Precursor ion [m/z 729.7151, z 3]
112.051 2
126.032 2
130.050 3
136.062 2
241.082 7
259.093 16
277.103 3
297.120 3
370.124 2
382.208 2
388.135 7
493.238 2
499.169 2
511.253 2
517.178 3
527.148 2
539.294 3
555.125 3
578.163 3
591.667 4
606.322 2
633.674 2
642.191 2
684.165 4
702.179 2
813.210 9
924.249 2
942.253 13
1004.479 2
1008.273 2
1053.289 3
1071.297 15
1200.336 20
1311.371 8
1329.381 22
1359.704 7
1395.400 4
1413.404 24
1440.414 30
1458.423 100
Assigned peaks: 259.09 (b2), 388.14 (b3), 493.24 (b9++), 241.08 (b2-H2O), 370.12 (b3-H2O)
Candidates, best first: {"EEEAIKLDGLN[Deamidated]VAQMKEIR": "very low, 30%", "EEELLKSNAELKAQLEELT": "very low, 20%", "EEEAIKLDGLNVAQ[Deamidated]MKEIR": "very low, 10%", "something else": "low, 40%"}

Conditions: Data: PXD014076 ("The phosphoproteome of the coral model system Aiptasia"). The sample analysed here came from Exaiptasia diaphana. The proteins underwent trypsin digestion. Where isotope peaks gave a fragment's charge, it was converted to its singly charged m/z.